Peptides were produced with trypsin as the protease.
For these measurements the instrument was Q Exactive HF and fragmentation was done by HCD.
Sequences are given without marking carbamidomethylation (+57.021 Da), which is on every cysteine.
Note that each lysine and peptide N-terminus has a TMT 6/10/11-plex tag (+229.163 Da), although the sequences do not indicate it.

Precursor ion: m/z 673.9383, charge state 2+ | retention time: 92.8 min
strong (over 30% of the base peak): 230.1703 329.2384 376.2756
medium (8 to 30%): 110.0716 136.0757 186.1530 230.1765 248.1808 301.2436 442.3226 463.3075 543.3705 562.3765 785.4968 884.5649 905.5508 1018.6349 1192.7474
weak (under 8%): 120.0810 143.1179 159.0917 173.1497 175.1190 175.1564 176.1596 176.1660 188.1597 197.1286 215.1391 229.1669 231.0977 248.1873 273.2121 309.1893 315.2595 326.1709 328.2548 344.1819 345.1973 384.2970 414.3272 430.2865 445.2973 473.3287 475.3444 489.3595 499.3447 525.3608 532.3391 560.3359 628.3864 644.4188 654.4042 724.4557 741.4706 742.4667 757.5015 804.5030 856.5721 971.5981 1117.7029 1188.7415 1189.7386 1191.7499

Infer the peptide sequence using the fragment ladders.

The precursor appears at m/z 673.9383 with charge 2+; its neutral mass is 1345.862 Da.

y fragments, read from the C-terminus, starting with one water and one proton (19.018):
y1 376.2756: +357.2578 = K(+229.16)
y2 463.3075: +87.0319 = S
y3 562.3765: +99.0690 = V
y5 804.5030: +242.1265 = tentatively E + L/I, order unknown
y6 905.5508: +101.0478 = T
y7 1018.6349: +113.0841 = L/I
MH+ exceeds the last y ion by 328.23, corresponding to V with the terminal +229.16

Stepping through the b ions from the N-terminus, beginning from a proton (1.007):
b1 329.2384: +328.2311 = V with the terminal +229.16
b2 442.3226: +113.0842 = L/I
b3 543.3705: +101.0479 = T
b5 785.4968: +242.1263 = tentatively E + L/I, order unknown
b6 884.5649: +99.0681 = V
b7 971.5981: +87.0332 = S
Beyond the last b ion, up to the whole peptide (MH+, less water): 357.26 = K(+229.16)

These singly charged ions give only part of the sequence: VLT[242.1263]VSK. Any L could be I.

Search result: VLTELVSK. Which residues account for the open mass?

Gap 242.1263 -> EL (242.127)
Whole peptide: calculated 1345.859 Da, measured 1345.862.

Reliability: 99%
Labelled peaks: 376.2756 -> y1; 463.3075 -> y2; 562.3765 -> y3; 804.5030 -> y5; 905.5508 -> y6; 1018.6349 -> y7; 329.2384 -> b1; 442.3226 -> b2; 543.3705 -> b3; 785.4968 -> b5; 884.5649 -> b6; 971.5981 -> b7; 445.2973 -> y2-H2O; 525.3608 -> b3-H2O; 654.4042 -> b4-H2O; 301.2436 -> a1; 414.3272 -> a2; 757.5015 -> a5; 856.5721 -> a6; 197.1286 -> int. LT-H2O; 215.1391 -> int. LT; 231.0977 -> int. TE; 326.1709 -> int. LTE-H2O; 344.1819 -> int. LTE; 230.1703 -> whole tag